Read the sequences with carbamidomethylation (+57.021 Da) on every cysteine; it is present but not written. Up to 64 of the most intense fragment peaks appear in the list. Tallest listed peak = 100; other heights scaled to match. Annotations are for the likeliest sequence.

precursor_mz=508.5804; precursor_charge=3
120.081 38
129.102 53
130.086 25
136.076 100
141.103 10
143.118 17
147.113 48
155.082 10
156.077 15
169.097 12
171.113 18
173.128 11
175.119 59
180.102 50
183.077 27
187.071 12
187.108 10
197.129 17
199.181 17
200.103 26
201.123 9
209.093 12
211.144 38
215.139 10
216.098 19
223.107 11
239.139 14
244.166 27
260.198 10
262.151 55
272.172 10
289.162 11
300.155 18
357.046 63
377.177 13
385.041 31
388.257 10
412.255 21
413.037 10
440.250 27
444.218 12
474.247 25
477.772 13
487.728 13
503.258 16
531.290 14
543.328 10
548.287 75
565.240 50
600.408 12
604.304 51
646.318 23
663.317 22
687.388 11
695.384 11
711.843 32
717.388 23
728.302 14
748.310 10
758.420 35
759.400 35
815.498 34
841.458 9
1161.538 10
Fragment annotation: 136.076 is imm(Y) | 171.113 is a2 | 175.119 is y1 | 262.151 is y2 | 377.177 is y3 | 565.240 is y5 | 663.317 is y12(2+) | 711.843 is y13(2+) | 728.302 is y6
Possible identities:
1) TPGRPLSSYGMDSR 0.99
Chemical formula: C63H102N20O22S | Matched intensity: 23% | Protein: Dual specificity mitogen-activated protein kinase kinase 1 (MAP2K1, Q02750) | Precursor neutral mass: 1522.719 Da | Order taken from the database: G3-S8, G10-M11

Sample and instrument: Material from Homo sapiens was analysed. Experimental condition: strain: MOLM-14; material: cells; genotype: NRAS G12C; extract: multiplexed kinase inhibitor bead enrichment. Protease for the digest: trypsin. MS/MS on Q Exactive HF, fragmentation by HCD.